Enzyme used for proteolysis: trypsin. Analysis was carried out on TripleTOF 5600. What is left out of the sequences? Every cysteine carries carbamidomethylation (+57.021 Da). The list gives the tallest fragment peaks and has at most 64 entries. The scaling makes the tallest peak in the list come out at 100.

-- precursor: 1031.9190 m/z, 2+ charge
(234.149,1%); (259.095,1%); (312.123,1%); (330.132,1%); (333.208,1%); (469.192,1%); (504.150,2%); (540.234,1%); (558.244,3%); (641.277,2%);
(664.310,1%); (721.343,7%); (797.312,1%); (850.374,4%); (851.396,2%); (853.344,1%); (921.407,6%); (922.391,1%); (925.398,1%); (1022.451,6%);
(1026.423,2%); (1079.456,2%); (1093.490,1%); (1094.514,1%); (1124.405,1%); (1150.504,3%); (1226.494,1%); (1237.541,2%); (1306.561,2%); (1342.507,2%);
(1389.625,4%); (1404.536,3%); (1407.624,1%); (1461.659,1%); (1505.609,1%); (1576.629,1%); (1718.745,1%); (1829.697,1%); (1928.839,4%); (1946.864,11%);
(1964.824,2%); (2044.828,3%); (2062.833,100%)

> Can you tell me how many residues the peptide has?
20 residues long.

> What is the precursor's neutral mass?
2061.823 Da, the result of (m/z minus 1.00728) times 2.

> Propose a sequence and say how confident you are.
- EVEEATS[Phospho]SGATAEGSDEVSK	90%

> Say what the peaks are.
234.15	y(2)
333.21	y(3)
469.19	b(4)-18
540.23	b(5)-18
558.24	b(5)
641.28	b(6)-18
664.31	y(6)
721.34	y(7)
850.37	y(8)
853.34	y(17)(2+)
921.41	y(9)
1022.45	y(10)
1093.49	y(11)
1124.41	b(11)-18
1150.50	y(12)
1237.54	y(13)
1306.56	y(14)-98
1342.51	b(13)
1404.54	y(14)
1407.62	y(15)-98
1505.61	y(15)
1576.63	y(16)
1829.70	b(18)
2062.83	p

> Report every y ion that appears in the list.
y2, y3, y6, y7, y8, y9, y10, y11, y12, y13, y14, y15, y16 and y17.

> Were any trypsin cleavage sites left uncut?
Zero.